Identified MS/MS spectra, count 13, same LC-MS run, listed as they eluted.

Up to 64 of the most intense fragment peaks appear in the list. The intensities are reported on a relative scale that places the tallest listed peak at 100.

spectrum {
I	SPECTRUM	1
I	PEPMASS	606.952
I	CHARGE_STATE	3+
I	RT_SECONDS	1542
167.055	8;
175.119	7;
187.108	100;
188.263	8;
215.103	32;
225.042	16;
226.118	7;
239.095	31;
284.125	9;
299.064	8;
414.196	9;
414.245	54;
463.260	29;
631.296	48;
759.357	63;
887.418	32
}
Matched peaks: 175.12 [y1] | 414.25 [y4] | 631.30 [y6] | 759.36 [y8] | 887.42 [y9] | 215.10 [b2] | 284.13 [b3-H2O] | 187.11 [a2]
Putative peptide: DVSATSQATAQGAGC[+57.0215]PAAR
Chance of being right: 0.90
Modifications: carbamidomethylation on C15
Molecular formula: C71H119N25O29S
Calculated monoisotopic mass: 1817.8326 Da
Bond coverage: 6 of 18

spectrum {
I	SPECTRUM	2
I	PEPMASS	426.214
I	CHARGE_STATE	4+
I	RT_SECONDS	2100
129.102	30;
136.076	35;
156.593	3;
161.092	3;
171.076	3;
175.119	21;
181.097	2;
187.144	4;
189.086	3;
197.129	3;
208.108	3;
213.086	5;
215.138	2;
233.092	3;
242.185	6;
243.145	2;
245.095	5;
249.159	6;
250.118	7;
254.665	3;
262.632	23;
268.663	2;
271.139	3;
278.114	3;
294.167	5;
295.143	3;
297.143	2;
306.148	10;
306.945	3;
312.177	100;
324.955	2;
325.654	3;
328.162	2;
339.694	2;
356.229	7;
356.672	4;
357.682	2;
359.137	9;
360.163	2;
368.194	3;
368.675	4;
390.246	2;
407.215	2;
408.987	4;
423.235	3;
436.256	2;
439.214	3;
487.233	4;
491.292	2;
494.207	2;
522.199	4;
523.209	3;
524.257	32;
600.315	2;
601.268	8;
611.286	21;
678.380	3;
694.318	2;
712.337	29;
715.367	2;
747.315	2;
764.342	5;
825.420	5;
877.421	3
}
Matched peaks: 175.12 [y1] | 312.18 [y2] | 156.59 [y2²⁺] | 524.26 [y4] | 262.63 [y4²⁺] | 611.29 [y5] | 306.15 [y5²⁺] | 712.34 [y6] | 356.67 [y6²⁺] | 825.42 [y7] | 242.19 [b2] | 356.23 [b3] | 600.32 [b5] | 357.68 [b6²⁺] | 877.42 [b7] | 439.21 [b7²⁺] | 294.17 [y2-H2O] | 297.14 [y5-H2O²⁺] | 436.26 [b4-NH3] | 161.09 [TS-CO internal] | 171.08 [TS-H2O internal] | 187.14 [LT-CO internal] | 189.09 [TS internal] | 197.13 [LT-H2O internal] | 213.09 [PD internal] | 215.14 [LT internal] | 243.15 [KN internal] | 245.10 [PM[+15.9949] internal] | 250.12 [NY-CO internal] | 278.11 [NY internal] | 359.14 [NPM[+15.9949] internal] | 487.23 [KNPM[+15.9949] internal] | 522.20 [PM[+15.9949]NY internal] | 136.08 [Imm-Y] | 523.21 [PM[+15.9949]NY internal+i]
Putative peptide: LKNPM[+15.9949]NYLTSPDHR
Chance of being right: 0.99
Modifications: oxidation on M5
Molecular formula: C73H116N22O23S
Calculated monoisotopic mass: 1700.8304 Da
Bond coverage: 10 of 13

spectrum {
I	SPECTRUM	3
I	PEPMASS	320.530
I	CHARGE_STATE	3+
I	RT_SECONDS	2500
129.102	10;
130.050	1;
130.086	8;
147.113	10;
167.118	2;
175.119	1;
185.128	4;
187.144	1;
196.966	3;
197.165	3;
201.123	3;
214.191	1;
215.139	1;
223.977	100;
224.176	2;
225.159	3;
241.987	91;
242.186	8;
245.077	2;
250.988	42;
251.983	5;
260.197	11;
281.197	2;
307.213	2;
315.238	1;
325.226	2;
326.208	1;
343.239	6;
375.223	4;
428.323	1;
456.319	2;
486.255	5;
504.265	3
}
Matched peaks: 147.11 [y1] | 260.20 [y2] | 375.22 [y3] | 504.27 [y4] | 242.19 [b2] | 343.24 [b3] | 456.32 [b4] | 129.10 [y1-H2O] | 130.09 [y1-NH3] | 486.26 [y4-H2O] | 224.18 [b2-H2O] | 225.16 [b2-NH3] | 325.23 [b3-H2O] | 326.21 [b3-NH3] | 214.19 [a2] | 315.24 [a3] | 428.32 [a4]
Putative peptide: KLTLEDLK
Chance of being right: 0.99
Modifications: none
Molecular formula: C43H78N10O14
Calculated monoisotopic mass: 958.5699 Da
Bond coverage: 6 of 7

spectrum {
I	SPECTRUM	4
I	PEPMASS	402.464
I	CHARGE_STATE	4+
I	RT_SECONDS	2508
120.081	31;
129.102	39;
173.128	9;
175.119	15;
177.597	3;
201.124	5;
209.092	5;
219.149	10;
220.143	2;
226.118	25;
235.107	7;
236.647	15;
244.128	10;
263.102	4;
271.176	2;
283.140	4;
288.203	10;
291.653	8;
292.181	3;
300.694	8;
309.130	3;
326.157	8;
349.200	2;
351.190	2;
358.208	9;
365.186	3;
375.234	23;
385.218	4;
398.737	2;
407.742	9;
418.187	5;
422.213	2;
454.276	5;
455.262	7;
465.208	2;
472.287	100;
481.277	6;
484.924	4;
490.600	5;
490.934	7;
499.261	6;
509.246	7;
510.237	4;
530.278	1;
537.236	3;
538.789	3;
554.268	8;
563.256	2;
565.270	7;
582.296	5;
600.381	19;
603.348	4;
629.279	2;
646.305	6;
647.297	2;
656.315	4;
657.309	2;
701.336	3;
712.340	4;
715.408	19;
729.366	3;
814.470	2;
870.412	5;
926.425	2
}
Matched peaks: 175.12 [y1] | 288.20 [y2] | 375.23 [y3] | 472.29 [y4] | 236.65 [y4²⁺] | 600.38 [y5] | 300.69 [y5²⁺] | 715.41 [y6] | 358.21 [y6²⁺] | 814.47 [y7] | 407.74 [y7²⁺] | 481.28 [y8²⁺] | 538.79 [y9²⁺] | 418.19 [b3] | 271.18 [y2-NH3] | 454.28 [y4-H2O] | 455.26 [y4-NH3] | 292.18 [y5-NH3²⁺] | 349.20 [y6-H2O²⁺] | 398.74 [y7-H2O²⁺] | 530.28 [y9-NH3²⁺] | 582.30 [b5-CH4SO] | 729.37 [b6-CH4SO] | 173.13 [SL-CO internal] | 201.12 [SL internal] | 235.11 [DF-CO internal] | 244.13 [DK internal] | 263.10 [DF internal] | 385.22 [RLD internal] | 499.26 [NRLD internal] | 120.08 [Imm-F]
Putative peptide: M[+15.9949]NRLDFVDKPSLR
Chance of being right: 0.99
Modifications: oxidation on M1
Molecular formula: C69H115N21O21S
Calculated monoisotopic mass: 1605.8297 Da
Bond coverage: 10 of 12

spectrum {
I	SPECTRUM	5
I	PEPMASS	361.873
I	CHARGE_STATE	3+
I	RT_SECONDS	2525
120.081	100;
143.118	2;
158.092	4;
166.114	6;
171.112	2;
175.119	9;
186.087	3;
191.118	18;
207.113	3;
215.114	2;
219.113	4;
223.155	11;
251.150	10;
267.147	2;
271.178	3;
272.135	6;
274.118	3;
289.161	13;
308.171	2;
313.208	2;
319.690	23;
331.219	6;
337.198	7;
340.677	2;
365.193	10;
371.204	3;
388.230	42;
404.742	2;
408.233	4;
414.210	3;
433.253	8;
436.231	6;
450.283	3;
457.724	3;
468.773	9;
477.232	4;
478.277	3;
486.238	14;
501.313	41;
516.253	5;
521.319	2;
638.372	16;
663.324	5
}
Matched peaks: 175.12 [y1] | 289.16 [y3] | 388.23 [y4] | 501.31 [y5] | 638.37 [y6] | 319.69 [y6²⁺] | 404.74 [y8²⁺] | 433.25 [y9²⁺] | 468.77 [y10²⁺] | 219.11 [b2] | 158.09 [y1-NH3] | 215.11 [y2-NH3] | 272.14 [y3-NH3] | 371.20 [y4-NH3] | 191.12 [a2] | 143.12 [GL-CO internal] | 171.11 [GL internal] | 186.09 [AGG internal] | 223.16 [LH-CO internal] | 251.15 [LH internal] | 308.17 [GLH internal] | 365.19 [GGLH internal] | 120.08 [Imm-F]
Putative peptide: FAGGLHIVGGR
Chance of being right: 0.99
Modifications: none
Molecular formula: C49H78N16O12
Calculated monoisotopic mass: 1082.5985 Da
Bond coverage: 8 of 10

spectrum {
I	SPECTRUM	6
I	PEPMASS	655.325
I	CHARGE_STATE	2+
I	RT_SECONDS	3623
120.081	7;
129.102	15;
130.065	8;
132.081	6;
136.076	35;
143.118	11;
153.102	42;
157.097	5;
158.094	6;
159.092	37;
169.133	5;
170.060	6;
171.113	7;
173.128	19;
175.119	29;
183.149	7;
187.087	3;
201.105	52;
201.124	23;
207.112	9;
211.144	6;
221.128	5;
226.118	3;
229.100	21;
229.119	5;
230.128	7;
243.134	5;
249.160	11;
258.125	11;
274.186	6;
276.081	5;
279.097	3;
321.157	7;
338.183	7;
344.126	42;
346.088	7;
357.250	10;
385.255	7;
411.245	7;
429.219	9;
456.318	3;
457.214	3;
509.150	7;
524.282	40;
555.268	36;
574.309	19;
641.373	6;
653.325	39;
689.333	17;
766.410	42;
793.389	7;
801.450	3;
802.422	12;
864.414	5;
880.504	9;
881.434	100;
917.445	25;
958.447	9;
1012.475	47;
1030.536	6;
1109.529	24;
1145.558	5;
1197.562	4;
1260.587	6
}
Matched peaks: 175.12 [y1] | 338.18 [y2] | 524.28 [y4] | 653.33 [y5] | 766.41 [y6] | 881.43 [y7] | 1012.48 [y8] | 1109.53 [y9] | 555.27 [y9²⁺] | 201.12 [b2] | 429.22 [b4] | 158.09 [y1-NH3] | 321.16 [y2-NH3] | 864.41 [y7-NH3] | 173.13 [a2] | 201.11 [PM-CO internal] | 229.10 [PM internal] | 229.12 [DL internal] | 243.13 [LE internal] | 344.13 [PMD internal] | 457.21 [PMDL internal] | 136.08 [Imm-Y]
Putative peptide: LSPMDLESVYR
Chance of being right: 0.99
Modifications: none
Molecular formula: C57H92N14O19S
Calculated monoisotopic mass: 1308.6384 Da
Bond coverage: 8 of 10

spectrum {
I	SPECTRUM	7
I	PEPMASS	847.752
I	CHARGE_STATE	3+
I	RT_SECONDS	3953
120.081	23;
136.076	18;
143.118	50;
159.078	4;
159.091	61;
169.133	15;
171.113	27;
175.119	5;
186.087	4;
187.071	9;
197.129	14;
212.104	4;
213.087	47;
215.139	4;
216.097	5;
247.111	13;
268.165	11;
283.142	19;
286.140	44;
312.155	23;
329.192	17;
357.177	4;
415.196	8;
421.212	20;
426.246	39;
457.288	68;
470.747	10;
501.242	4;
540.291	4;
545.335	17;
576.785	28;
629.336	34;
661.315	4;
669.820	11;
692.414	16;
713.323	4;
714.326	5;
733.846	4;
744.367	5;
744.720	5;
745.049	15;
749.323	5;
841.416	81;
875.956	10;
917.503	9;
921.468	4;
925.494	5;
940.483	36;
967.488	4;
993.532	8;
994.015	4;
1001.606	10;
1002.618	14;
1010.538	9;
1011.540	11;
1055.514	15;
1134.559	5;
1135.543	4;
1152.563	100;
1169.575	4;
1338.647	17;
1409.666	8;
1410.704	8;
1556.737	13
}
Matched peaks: 457.29 [y4] | 629.34 [y6] | 744.37 [y7] | 841.42 [y8] | 421.21 [y8²⁺] | 940.48 [y9] | 470.75 [y9²⁺] | 1055.51 [y10] | 1152.56 [y11] | 576.79 [y11²⁺] | 1338.65 [y12] | 669.82 [y12²⁺] | 1409.67 [y13] | 1556.74 [y14] | 921.47 [y17²⁺] | 171.11 [b2] | 286.14 [b3] | 357.18 [b4] | 1134.56 [y11-H2O] | 1135.54 [y11-NH3] | 661.32 [y12-NH3²⁺] | 967.49 [b10-H2O] | 143.12 [a2] | 159.08 [DA-CO internal] | 169.13 [VP-CO internal] | 186.09 [AN internal] | 187.07 [DA internal] | 197.13 [VP internal] | 213.09 [PD internal] | 215.14 [TI internal] | 216.10 [NT internal] | 312.16 [PDV internal] | 415.20 [ANTQ internal] | 120.08 [Imm-F] | 159.09 [Imm-W]
Putative peptide: GLDANTQATIFAWPDVPDGDGPRK
Chance of being right: 0.99
Modifications: none
Molecular formula: C112H169N31O37
Calculated monoisotopic mass: 2540.2296 Da
Bond coverage: 14 of 23

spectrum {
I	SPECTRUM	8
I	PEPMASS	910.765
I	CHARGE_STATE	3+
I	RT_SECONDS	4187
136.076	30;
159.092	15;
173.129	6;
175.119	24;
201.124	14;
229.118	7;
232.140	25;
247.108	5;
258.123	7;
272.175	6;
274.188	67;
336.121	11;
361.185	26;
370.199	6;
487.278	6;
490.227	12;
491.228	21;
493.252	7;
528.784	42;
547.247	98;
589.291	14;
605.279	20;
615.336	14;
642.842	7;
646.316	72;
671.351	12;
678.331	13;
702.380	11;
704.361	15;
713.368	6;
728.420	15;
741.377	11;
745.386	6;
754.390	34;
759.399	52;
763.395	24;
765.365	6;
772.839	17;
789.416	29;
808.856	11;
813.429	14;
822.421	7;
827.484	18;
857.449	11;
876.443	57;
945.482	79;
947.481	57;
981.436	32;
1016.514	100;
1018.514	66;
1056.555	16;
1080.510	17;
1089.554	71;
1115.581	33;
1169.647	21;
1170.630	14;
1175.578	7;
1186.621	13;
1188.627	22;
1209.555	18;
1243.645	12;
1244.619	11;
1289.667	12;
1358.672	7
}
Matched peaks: 175.12 [y1] | 232.14 [y2] | 361.19 [y3] | 490.23 [y4] | 547.25 [y5] | 646.32 [y6] | 759.40 [y7] | 945.48 [y8] | 1016.51 [y9] | 1115.58 [y10] | 1186.62 [y11] | 1243.65 [y12] | 1358.67 [y13] | 493.25 [b5] | 678.33 [b7] | 765.37 [b8] | 981.44 [b10] | 491.23 [b10²⁺] | 1080.51 [b11] | 1209.56 [b12] | 605.28 [b12²⁺] | 772.84 [b15²⁺] | 589.29 [b6-H2O] | 201.12 [EV-CO internal] | 229.12 [EV internal] | 258.12 [AW internal] | 336.12 [YDG internal] | 136.08 [Imm-Y] | 159.09 [Imm-W]
Putative peptide: LGNHANASSEVEYDGAVAWLVGEEGR
Chance of being right: 0.99
Modifications: none
Molecular formula: C117H176N34O42
Calculated monoisotopic mass: 2729.2681 Da
Bond coverage: 19 of 25
Another precursor seems to contribute: HIHVQLVNDLNGTTVAAASSIEADVR [z=3] - 274.19 [y2] | 487.28 [b4] | 615.34 [b5] | 702.38 [y6] | 728.42 [b6] | 789.42 [y7] | 827.48 [b7] | 876.44 [y8] | 947.48 [y9] | 1018.51 [y10] | 1056.56 [b9] | 1089.55 [y11] | 1169.65 [b10] | 1188.63 [y12] | 1289.67 [y13]

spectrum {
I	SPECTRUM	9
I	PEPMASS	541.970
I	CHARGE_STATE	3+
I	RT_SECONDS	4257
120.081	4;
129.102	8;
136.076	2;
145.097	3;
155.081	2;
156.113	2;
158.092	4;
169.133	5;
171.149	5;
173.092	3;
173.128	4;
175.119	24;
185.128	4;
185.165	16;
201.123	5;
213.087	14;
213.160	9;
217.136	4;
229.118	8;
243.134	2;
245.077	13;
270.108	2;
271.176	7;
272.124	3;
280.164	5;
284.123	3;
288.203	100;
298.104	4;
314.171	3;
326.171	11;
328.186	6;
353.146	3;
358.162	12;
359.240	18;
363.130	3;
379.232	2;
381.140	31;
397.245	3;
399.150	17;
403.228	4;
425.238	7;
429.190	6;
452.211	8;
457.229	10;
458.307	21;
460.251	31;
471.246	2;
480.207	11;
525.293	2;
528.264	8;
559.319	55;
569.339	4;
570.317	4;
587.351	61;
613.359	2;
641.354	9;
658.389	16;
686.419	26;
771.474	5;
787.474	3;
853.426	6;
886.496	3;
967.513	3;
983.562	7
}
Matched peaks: 175.12 [y1] | 288.20 [y2] | 403.23 [y3] | 460.25 [y4] | 559.32 [y5] | 280.16 [y5²⁺] | 658.39 [y6] | 771.47 [y7] | 886.50 [y8] | 983.56 [y9] | 471.25 [y13³⁺] | 213.16 [b2] | 328.19 [b3] | 457.23 [b4] | 570.32 [b5] | 641.35 [b6] | 853.43 [b8] | 158.09 [y1-NH3] | 271.18 [y2-NH3] | 185.17 [a2] | 613.36 [a6] | 185.13 [IA internal] | 201.12 [LD-CO internal] | 213.09 [PD internal] | 229.12 [LD internal] | 243.13 [EI internal] | 245.08 [DE internal] | 272.12 [VGD internal] | 284.12 [APD internal] | 314.17 [EIA internal] | 326.17 [PDL internal] | 358.16 [LDE internal] | 425.24 [PDLV internal] | 429.19 [DEIA internal]
Putative peptide: VLDEIAPDLVVGDLR
Chance of being right: 0.99
Modifications: none
Molecular formula: C72H122N18O24
Calculated monoisotopic mass: 1622.8879 Da
Bond coverage: 13 of 14

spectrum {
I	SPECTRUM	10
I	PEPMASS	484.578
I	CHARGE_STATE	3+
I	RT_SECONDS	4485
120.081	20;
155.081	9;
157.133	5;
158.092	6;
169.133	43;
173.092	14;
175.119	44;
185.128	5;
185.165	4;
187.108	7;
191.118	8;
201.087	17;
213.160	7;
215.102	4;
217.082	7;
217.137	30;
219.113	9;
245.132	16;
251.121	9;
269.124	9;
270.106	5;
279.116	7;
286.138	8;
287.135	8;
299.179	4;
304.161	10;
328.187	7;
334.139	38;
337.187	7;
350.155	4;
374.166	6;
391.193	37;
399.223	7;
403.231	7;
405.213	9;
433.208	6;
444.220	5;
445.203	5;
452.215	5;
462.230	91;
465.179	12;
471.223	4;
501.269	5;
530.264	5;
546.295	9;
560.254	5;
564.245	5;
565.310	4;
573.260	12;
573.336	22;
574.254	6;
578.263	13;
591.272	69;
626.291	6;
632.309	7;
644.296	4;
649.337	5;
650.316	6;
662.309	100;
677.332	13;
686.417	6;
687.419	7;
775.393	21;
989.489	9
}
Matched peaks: 175.12 [y1] | 304.16 [y2] | 391.19 [y3] | 462.23 [y4] | 591.27 [y5] | 662.31 [y6] | 775.39 [y7] | 989.49 [y9] | 245.13 [b2] | 578.26 [b5] | 677.33 [b6] | 158.09 [y1-NH3] | 287.14 [y2-NH3] | 374.17 [y3-NH3] | 444.22 [y4-H2O] | 445.20 [y4-NH3] | 573.26 [y5-H2O] | 644.30 [y6-H2O] | 560.25 [b5-H2O] | 217.14 [a2] | 649.34 [a6] | 157.13 [LA-CO internal] | 173.09 [AE-CO internal] | 185.13 [LA internal] | 185.17 [VL-CO internal] | 187.11 [DV-CO internal] | 191.12 [FA-CO internal] | 201.09 [AE internal] | 213.16 [VL internal] | 215.10 [DV internal] | 217.08 [SE internal] | 219.11 [FA internal] | 251.12 [MF-CO internal] | 279.12 [MF internal] | 286.14 [ADV internal] | 328.19 [DVL internal] | 334.14 [FAD internal] | 350.16 [MFA internal] | 399.22 [ADVL internal] | 433.21 [FADV internal] | 465.18 [MFAD internal] | 120.08 [Imm-F] | 574.25 [y5-H2O+i]
Putative peptide: LMFADVLAEASER
Chance of being right: 0.99
Modifications: none
Molecular formula: C63H102N16O21S
Calculated monoisotopic mass: 1450.7126 Da
Bond coverage: 10 of 12
Another precursor seems to contribute: DPTPPAALLGLVER [z=3] - 403.23 [y3] | 573.34 [y5] | 650.32 [b7] | 686.42 [y6]

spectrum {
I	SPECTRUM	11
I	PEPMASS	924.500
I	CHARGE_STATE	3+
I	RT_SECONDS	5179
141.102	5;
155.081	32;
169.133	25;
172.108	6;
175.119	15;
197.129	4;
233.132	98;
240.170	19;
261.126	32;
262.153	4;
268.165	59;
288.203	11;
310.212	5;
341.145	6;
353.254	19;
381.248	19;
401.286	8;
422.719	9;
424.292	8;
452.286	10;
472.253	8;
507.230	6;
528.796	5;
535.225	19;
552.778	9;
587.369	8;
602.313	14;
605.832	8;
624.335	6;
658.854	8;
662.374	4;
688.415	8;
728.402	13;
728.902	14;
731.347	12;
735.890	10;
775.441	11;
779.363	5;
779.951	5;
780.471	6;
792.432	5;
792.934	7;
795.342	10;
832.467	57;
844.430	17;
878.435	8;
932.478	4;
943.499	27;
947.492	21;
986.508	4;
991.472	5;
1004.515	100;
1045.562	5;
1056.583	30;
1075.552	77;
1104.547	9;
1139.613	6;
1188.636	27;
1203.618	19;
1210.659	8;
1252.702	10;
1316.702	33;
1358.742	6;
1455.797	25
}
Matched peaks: 175.12 [y1] | 288.20 [y2] | 401.29 [y3] | 587.37 [y4] | 688.42 [y5] | 775.44 [y6] | 832.47 [y7] | 947.49 [y8] | 1004.52 [y9] | 1075.55 [y10] | 1188.64 [y11] | 1358.74 [y13] | 1455.80 [y14] | 728.40 [y14²⁺] | 261.13 [b2] | 795.34 [b8] | 991.47 [b10] | 1104.55 [b11] | 552.78 [b11²⁺] | 1203.62 [b12] | 602.31 [b12²⁺] | 1316.70 [b13] | 658.85 [b13²⁺] | 735.89 [b15²⁺] | 792.43 [b16²⁺] | 986.51 [y9-H2O] | 197.13 [b2-CH4SO] | 731.35 [b8-CH4SO] | 1139.61 [b12-CH4SO] | 1252.70 [b13-CH4SO] | 233.13 [a2] | 155.08 [PG internal] | 268.17 [LPG internal] | 310.21 [PVL internal] | 341.15 [PAGD internal] | 381.25 [LPGL internal] | 452.29 [PGLLA internal] | 535.23 [PAGDGH internal] | 728.90 [y14²⁺+i] | 792.93 [b16²⁺+i]
Putative peptide: M[+15.9949]LPAGDGHPVLVLPGLLAGDGSTWILR
Chance of being right: 0.99
Modifications: oxidation on M1
Molecular formula: C126H203N33O35S
Calculated monoisotopic mass: 2770.4840 Da
Bond coverage: 19 of 26

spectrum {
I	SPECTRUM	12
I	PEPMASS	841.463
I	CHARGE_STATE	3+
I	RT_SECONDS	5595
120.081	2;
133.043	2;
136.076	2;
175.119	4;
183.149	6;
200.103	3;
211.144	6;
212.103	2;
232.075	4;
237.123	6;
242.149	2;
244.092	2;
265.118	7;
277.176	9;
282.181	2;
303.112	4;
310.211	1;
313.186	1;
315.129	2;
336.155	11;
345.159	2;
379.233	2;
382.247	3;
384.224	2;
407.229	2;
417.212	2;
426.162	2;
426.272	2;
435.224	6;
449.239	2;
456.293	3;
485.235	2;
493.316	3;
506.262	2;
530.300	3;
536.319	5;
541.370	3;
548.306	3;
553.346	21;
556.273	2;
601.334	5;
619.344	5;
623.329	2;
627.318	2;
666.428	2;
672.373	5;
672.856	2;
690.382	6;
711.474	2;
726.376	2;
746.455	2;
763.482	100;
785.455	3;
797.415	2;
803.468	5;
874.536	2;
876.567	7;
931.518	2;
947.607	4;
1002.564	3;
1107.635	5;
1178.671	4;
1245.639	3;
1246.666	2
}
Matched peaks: 175.12 [y1] | 456.29 [y4] | 553.35 [y5] | 277.18 [y5²⁺] | 666.43 [y6] | 763.48 [y7] | 382.25 [y7²⁺] | 876.57 [y8] | 947.61 [y9] | 1107.64 [y10] | 1178.67 [y11] | 265.12 [b2] | 336.16 [b3] | 435.22 [b4] | 548.31 [b5] | 619.34 [b6] | 690.38 [b7] | 803.47 [b8] | 931.52 [b9] | 1002.56 [b10] | 1245.64 [b13] | 536.32 [y5-NH3] | 746.46 [y7-NH3] | 417.21 [b4-H2O] | 530.30 [b5-H2O] | 601.33 [b6-H2O] | 672.37 [b7-H2O] | 785.46 [b8-H2O] | 237.12 [a2] | 407.23 [a4] | 183.15 [IP-CO internal] | 200.10 [QA internal] | 211.14 [IP internal] | 232.08 [AC[+57.0215] internal] | 242.15 [LQ internal] | 244.09 [AGD internal] | 282.18 [AIP internal] | 303.11 [AC[+57.0215]A internal] | 313.19 [ALQ internal] | 315.13 [AGDA internal] | 345.16 [C[+57.0215]AI internal] | 379.23 [PPIA internal] | 384.22 [AALQ internal] | 133.04 [Imm-C(cam)] | 136.08 [Imm-Y]
Putative peptide: TYAVLAALQAGDAVAC[+57.0215]AIPLPPIAR
Chance of being right: 0.99
Modifications: carbamidomethylation on C16
Molecular formula: C114H188N30O32S
Calculated monoisotopic mass: 2521.3727 Da
Bond coverage: 19 of 24

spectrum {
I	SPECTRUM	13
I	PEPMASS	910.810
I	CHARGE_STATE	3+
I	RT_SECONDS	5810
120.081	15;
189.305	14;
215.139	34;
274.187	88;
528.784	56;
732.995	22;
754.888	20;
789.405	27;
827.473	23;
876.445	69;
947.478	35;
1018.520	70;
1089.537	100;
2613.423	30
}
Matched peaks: 274.19 [y2] | 789.41 [y7] | 876.45 [y8] | 947.48 [y9] | 1018.52 [y10] | 1089.54 [y11] | 827.47 [b7] | 528.78 [b9²⁺]
Putative peptide: HIHVQLVNDLNGTTVAAASSIEADVR
Chance of being right: 0.90
Modifications: none
Molecular formula: C116H192N36O40
Calculated monoisotopic mass: 2729.4097 Da
Bond coverage: 8 of 25

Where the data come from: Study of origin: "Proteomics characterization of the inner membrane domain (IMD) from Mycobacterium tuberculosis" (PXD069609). This one is from Mycobacterium tuberculosis TBR27. Membrane domains of Mycobacterium tuberculosis were separated by sucrose density gradient into the inner membrane domain (IMD) and the conventional plasma membrane-cell wall fraction (PM-CW). Proteomes were compared in biological triplicates. A separate IP experiment used PyrD-HA to purify IMD vesicles, with wild-type as negative control. Experimental condition: material: inner membrane domain fraction; medium: Middlebrook 7H9 with OADC. Enzyme: trypsin. The measurements were made on Q Exactive.